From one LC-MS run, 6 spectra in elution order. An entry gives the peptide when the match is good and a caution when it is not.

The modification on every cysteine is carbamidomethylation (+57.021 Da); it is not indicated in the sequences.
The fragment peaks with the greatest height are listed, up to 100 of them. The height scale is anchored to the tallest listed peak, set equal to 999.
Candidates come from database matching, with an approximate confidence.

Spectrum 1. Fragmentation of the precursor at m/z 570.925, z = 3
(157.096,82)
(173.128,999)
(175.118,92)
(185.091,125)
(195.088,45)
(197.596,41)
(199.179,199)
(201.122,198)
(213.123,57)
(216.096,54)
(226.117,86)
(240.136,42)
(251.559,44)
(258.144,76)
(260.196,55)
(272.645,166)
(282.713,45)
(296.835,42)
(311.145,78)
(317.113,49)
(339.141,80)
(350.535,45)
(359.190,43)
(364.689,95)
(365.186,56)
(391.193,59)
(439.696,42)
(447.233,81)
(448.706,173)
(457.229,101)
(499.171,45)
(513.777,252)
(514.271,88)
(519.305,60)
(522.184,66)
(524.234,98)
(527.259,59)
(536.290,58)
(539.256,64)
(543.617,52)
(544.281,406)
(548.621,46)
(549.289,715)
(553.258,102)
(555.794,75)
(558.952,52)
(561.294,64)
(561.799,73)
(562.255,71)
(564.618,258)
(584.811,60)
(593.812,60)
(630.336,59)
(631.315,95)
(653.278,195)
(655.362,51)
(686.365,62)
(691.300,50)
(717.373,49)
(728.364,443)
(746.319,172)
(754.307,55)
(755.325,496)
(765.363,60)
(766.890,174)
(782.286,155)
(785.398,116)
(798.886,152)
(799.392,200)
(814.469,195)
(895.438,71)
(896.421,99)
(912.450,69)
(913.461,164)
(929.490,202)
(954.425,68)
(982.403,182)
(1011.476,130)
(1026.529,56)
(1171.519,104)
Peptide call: SLGSGHCGPEPSPSGQR isolated at M+1
Match probability: 0.99
Modified residues: only the fixed ones | Monoisotopic mass: 1708.7587 Da | Order not fixed by the main ion series: S1-L2, S4-H6, G8-E10, S14-Q16
Fragment matches:
| m/z | ion |
|---|---|
| 173.13 | a2 |
| 175.12 | y1 |
| 201.12 | b2 |
| 240.14 | b3-18 |
| 258.14 | b3 |
| 272.65 | y5^2+ |
| 339.14 | int GSGH |
| 364.69 | y7^2+ |
| 447.23 | y4 |
| 527.26 | y5-17 |
| 539.26 | b6 |
| 544.28 | y5 |
| 631.32 | y6 |
| 728.36 | y7 |
| 746.32 | y15-18^2+ |
| 755.33 | y15^2+ |
| 982.40 | b10 |
| 1011.48 | y10 |
| 1171.52 | y11 |

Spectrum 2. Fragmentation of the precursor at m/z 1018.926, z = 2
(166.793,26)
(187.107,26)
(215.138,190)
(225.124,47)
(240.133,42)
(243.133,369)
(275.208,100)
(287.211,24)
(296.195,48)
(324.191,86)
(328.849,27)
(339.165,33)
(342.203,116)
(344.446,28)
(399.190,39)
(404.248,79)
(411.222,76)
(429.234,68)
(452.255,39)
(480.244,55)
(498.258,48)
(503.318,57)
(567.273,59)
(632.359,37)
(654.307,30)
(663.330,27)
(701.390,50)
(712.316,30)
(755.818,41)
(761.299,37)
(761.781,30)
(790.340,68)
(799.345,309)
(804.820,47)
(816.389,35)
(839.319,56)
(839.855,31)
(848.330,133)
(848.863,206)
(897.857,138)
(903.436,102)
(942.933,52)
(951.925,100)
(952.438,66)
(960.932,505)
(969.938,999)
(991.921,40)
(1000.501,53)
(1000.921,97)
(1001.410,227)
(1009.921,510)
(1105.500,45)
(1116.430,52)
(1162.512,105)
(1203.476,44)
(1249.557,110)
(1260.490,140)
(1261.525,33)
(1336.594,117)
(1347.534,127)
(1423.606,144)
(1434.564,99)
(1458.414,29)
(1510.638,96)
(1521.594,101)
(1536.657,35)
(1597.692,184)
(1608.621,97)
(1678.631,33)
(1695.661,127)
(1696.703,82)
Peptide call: ELVSSSSSGSDSDS[+79.9663]EVEKK
Match probability: 0.50
Also possible: ELVSSSSSGSDS[+79.9663]DSEVEKK (0.45)
Fragment matches, taking the likeliest candidate:
| m/z | ion |
|---|---|
| 187.11 | int VS |
| 215.14 | a2 |
| 225.12 | b2-18 |
| 243.13 | b2 |
| 275.21 | y2 |
| 324.19 | b3-18 |
| 342.20 | b3 |
| 404.25 | y3 |
| 411.22 | b4-18 |
| 429.23 | b4 |
| 498.26 | b5-18 |
| 503.32 | y4 |
| 632.36 | y5 |
| 701.39 | y6-98 |
| 712.32 | y14-98^2+ |
| 755.82 | y15-98^2+ |
| 761.30 | y14^2+ |
| 799.35 | y6 |
| 804.82 | y15^2+ |
| 816.39 | b9-18 |
| 839.32 | y16-18^2+ |
| 848.33 | y16^2+ |
| 848.86 | y17-98^2+ |
| 897.86 | y17^2+ |
| 903.44 | y8-98 |
| 969.94 | prec-98^2+ |
| 1001.41 | y8 |
| 1009.92 | prec-18^2+ |
| 1105.50 | y10-98 |
| 1116.43 | y9 |
| 1162.51 | y11-98 |
| 1203.48 | y10 |
| 1249.56 | y12-98 |
| 1260.49 | y11 |
| 1336.59 | y13-98 |
| 1347.53 | y12 |
| 1423.61 | y14-98 |
| 1434.56 | y13 |
| 1510.64 | y15-98 |
| 1521.59 | y14 |
| 1597.69 | y16-98 |
| 1608.62 | y15 |
| 1678.63 | y16-17 |
| 1695.66 | y16 |

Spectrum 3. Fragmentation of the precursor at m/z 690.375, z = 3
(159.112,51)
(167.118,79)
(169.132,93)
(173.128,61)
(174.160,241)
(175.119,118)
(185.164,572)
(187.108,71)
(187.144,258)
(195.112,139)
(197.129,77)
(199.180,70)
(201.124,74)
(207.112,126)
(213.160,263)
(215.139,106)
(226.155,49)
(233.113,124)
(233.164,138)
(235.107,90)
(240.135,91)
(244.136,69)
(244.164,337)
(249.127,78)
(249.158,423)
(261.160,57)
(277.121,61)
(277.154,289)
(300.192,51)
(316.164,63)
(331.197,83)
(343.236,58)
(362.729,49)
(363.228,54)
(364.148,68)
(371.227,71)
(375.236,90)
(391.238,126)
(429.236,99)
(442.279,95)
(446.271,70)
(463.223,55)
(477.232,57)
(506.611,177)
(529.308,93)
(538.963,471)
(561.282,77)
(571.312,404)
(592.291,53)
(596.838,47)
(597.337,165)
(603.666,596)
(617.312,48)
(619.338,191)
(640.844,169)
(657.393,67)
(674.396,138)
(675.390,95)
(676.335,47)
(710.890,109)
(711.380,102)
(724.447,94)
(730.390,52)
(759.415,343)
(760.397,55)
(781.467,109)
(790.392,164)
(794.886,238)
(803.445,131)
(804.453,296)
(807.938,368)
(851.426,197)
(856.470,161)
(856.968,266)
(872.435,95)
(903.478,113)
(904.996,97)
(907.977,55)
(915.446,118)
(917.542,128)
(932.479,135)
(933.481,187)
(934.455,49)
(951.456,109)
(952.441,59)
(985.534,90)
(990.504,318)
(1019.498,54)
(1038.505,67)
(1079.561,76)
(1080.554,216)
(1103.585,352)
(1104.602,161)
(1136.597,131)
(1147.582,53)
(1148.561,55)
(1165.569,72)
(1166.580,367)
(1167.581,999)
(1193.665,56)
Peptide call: FLPPPPPMPGSGLGPGKPGLR
Match probability: 0.90
Modified residues: none | Monoisotopic mass: 2068.1292 Da | Order not fixed by the main ion series: F1-L2, P7-M8, P9-L13, P15-K17, P18-L20
Fragment matches:
| m/z | ion |
|---|---|
| 175.12 | y1 |
| 233.16 | a2 |
| 261.16 | b2 |
| 362.73 | y7^2+ |
| 391.24 | y8^2+ |
| 442.28 | y4 |
| 571.31 | y18^3+ |
| 596.84 | y13^2+ |
| 603.67 | y19^3+ |
| 710.89 | y15^2+ |
| 724.45 | y7 |
| 759.42 | y16^2+ |
| 781.47 | y8 |
| 807.94 | y17^2+ |
| 856.47 | y18^2+ |
| 856.97 | y18^2+ 13C |
| 905.00 | y19^2+ |

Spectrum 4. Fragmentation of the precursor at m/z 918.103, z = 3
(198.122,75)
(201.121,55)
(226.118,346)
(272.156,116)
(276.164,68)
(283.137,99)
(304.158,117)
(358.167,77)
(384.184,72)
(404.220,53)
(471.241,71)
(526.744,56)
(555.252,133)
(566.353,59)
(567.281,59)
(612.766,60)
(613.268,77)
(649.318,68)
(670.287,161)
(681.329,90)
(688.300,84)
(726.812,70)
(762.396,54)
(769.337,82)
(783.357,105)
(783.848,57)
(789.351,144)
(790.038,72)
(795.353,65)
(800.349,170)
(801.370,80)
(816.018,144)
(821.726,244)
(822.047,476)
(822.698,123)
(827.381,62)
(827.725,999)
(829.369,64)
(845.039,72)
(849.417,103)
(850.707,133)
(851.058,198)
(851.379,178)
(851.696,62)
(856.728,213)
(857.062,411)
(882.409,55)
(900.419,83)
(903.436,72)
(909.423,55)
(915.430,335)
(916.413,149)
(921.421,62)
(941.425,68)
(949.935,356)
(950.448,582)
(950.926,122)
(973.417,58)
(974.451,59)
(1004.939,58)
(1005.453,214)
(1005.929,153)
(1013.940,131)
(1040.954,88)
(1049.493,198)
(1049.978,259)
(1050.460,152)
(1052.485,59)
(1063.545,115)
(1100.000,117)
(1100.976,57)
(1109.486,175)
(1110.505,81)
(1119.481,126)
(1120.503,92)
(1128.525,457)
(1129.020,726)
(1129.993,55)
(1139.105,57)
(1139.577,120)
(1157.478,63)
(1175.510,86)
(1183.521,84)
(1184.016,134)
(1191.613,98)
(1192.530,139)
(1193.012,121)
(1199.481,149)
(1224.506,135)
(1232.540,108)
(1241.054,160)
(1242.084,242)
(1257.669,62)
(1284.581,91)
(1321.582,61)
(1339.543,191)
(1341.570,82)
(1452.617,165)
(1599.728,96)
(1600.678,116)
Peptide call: ALSPQGTAQGELFLDDGHSFNYQTR
Match probability: 0.99
Modified residues: none | Monoisotopic mass: 2751.2889 Da | Order not fixed by the main ion series: A1-L2, E11-L12, S19-F20, T24-R25
Fragment matches:
| m/z | ion |
|---|---|
| 272.16 | b3 |
| 276.16 | y2 |
| 283.14 | int PQG |
| 358.17 | int QGTA |
| 384.18 | int PQGT |
| 404.22 | y3 |
| 526.74 | y8^2+ |
| 555.25 | y9^2+ |
| 567.28 | y4 |
| 612.77 | y10^2+ |
| 613.27 | y10^2+ 13C |
| 670.29 | y11^2+ |
| 681.33 | y5 |
| 726.81 | y12^2+ |
| 800.35 | y13^2+ |
| 856.73 | y23^3+ |
| 857.06 | y23^3+ 13C |
| 915.43 | y7 |
| 921.42 | y15^2+ |
| 941.43 | y16-17^2+ |
| 949.94 | y16^2+ |
| 1004.94 | y17-18^2+ |
| 1005.45 | y17-17^2+ |
| 1013.94 | y17^2+ |
| 1040.95 | y18-17^2+ |
| 1049.49 | y18^2+ |
| 1052.49 | y8 |
| 1100.00 | y19^2+ |
| 1109.49 | y9 |
| 1128.53 | y20^2+ |
| 1129.02 | y20^2+ 13C |
| 1183.52 | y21-18^2+ |
| 1184.02 | y21-17^2+ |
| 1192.53 | y21^2+ |
| 1224.51 | y10 |
| 1232.54 | y22-17^2+ |
| 1241.05 | y22^2+ |
| 1284.58 | y23^2+ |
| 1321.58 | y11-18 |
| 1339.54 | y11 |
| 1452.62 | y12 |
| 1599.73 | y13 |

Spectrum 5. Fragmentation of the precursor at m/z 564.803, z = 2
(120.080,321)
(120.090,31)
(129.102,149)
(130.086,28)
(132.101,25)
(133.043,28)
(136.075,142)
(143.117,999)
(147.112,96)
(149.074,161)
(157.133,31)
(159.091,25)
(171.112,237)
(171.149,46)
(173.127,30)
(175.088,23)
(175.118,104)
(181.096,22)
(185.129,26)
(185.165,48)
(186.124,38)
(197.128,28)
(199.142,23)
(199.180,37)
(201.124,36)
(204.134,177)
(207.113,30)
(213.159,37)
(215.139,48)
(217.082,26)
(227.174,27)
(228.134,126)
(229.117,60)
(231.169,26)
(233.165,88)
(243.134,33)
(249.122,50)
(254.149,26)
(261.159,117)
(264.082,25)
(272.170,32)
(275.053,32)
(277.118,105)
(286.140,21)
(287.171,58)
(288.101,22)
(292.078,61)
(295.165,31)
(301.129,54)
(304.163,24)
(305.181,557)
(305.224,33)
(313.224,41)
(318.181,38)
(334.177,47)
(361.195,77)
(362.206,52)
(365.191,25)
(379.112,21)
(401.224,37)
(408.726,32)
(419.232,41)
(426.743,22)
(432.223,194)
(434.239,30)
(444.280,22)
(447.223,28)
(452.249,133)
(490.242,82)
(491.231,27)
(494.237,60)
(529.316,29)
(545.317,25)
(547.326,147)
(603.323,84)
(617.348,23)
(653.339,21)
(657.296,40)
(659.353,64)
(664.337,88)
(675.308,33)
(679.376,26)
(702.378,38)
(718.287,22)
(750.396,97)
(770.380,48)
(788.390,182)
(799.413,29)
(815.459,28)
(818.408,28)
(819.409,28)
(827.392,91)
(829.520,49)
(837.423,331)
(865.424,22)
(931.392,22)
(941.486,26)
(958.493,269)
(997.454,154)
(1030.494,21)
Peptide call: GIGIENIHYL
Match probability: 0.99
Modified residues: none | Monoisotopic mass: 1127.5975 Da | Order not fixed by the main ion series: G1-I2, N6-I7
Fragment matches:
| m/z | ion |
|---|---|
| 132.10 | y1 |
| 136.08 | imm. Y |
| 143.12 | a2 |
| 171.11 | b2 |
| 228.13 | b3 |
| 295.17 | y2 |
| 365.19 | int NIH |
| 408.73 | b8-18^2+ |
| 432.22 | y3 |
| 452.25 | b5-18 |
| 494.24 | int ENIH |
| 659.35 | y5 |
| 679.38 | b7-18 |
| 770.38 | y6-18 |
| 788.39 | y6 |
| 958.49 | y8 |

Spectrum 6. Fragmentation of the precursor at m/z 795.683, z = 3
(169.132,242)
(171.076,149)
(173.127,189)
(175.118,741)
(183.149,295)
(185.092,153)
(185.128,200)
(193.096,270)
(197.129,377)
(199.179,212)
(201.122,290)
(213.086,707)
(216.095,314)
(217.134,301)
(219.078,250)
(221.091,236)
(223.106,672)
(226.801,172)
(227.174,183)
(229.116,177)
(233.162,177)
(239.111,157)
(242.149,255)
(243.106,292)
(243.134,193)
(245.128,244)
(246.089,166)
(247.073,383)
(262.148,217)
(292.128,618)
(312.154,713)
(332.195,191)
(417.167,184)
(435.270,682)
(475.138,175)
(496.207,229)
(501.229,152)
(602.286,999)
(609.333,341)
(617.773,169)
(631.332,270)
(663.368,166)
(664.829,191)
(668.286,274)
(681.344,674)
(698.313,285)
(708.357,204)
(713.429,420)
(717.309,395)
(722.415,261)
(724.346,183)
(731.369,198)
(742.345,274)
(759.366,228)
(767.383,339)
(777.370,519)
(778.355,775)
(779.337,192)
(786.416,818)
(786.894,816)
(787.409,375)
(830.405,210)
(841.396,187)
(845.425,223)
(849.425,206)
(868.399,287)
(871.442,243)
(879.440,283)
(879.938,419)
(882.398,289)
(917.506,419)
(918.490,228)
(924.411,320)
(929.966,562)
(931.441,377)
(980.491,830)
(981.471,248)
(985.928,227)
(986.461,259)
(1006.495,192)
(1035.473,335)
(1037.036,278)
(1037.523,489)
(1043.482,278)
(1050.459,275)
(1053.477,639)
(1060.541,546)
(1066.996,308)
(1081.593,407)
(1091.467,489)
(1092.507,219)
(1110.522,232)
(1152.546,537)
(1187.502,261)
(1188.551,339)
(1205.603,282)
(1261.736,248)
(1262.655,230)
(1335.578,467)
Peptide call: TNSQASAENFPFCTIDPNESR
Match probability: 0.90
Modified residues: only the fixed ones | Monoisotopic mass: 2384.0339 Da | Order not fixed by the main ion series: T1-N2, S3-F10, P11-F12, P17-E19
Fragment matches:
| m/z | ion |
|---|---|
| 175.12 | y1 |
| 216.10 | b2 |
| 245.13 | y2-17 |
| 262.15 | y2 |
| 602.29 | y5 |
| 668.29 | y11^2+ |
| 717.31 | y6 |
| 830.41 | y7 |
| 931.44 | y8 |
| 1050.46 | b10 |
| 1091.47 | y9 |
| 1335.58 | y11 |

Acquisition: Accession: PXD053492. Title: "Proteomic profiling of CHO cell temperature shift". Organism of origin: Cricetulus griseus. Experimental condition: strain: CHO-K1 (monoclonal antibody producing); material: cells; medium: SFM-II; treatment: temperature shift to 31 °C. Proteins were subjected to digestion with trypsin. Setup: Orbitrap Eclipse, HCD.